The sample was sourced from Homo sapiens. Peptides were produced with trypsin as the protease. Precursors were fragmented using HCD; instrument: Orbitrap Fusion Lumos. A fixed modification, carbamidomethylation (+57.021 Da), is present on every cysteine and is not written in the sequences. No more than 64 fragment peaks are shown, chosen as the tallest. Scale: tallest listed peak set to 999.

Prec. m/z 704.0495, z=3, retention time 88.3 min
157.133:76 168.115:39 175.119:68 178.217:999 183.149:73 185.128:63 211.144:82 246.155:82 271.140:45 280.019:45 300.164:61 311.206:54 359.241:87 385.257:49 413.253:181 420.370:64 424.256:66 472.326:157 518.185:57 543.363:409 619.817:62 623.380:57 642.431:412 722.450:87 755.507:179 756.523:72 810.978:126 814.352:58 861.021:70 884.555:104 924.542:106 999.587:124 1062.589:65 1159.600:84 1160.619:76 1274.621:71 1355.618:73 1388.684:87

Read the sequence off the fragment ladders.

Neutral precursor mass: 2109.127 Da, from m/z 704.0495 at charge 3+.

The y ions, taken from the C-terminus, build up from water plus a proton (19.018):
y1 175.119: +156.101 = R
y2 246.155: +71.036 = A
y3 359.241: +113.086 = L/I
y4 472.326: +113.085 = L/I
y5 543.363: +71.037 = A
y6 642.431: +99.068 = V
y7 755.507: +113.076 = L/I
y8 884.555: +129.048 = E
y9 999.587: +115.032 = D
y10 1159.600: +160.013 = C(+57.02)
y11 1274.621: +115.021 = D
Final y -> MH+: 835.51 = an open gap

b ladder (N-terminus first), start = proton (1.007):
b2 300.164: +299.157 = a gap that fits L/I + W (order open)
b3 413.253: +113.089 = L/I
b5 623.380: +210.127 = a gap that fits L/I + P (order open)
b6 722.450: +99.070 = V
b(n) 1355.618: +633.168 = an open gap

From b 722.450, y 1274.621 and the neutral mass: 114.07 = N

These singly charged ions give only part of the sequence: <299.157>L<210.127>VNDCDELVALLAR. L is written for L/I.

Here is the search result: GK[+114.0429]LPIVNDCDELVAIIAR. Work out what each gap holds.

The gap of 299.157 is GK[+114.0429], calculated 299.159.
The gap of 210.127 is PI, calculated 210.137.
Calculated mass 2109.125 Da; observed 2109.127 Da.

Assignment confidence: 99%
Fragment assignments: internal AI-CO 157.133, y1 175.119, internal LP-CO 183.149, internal AI 185.128, internal LP 211.144, y2 246.155, b2 300.164, y3 359.241, a3 385.257, b3 413.253, internal PIVN 424.256, y4 472.326, y5 543.363, b5 623.380, y6 642.431, b6 722.450, y7 755.507, y8 884.555, y9 999.587, y10 1159.600, y11 1274.621, b11 1355.618, y12 1388.684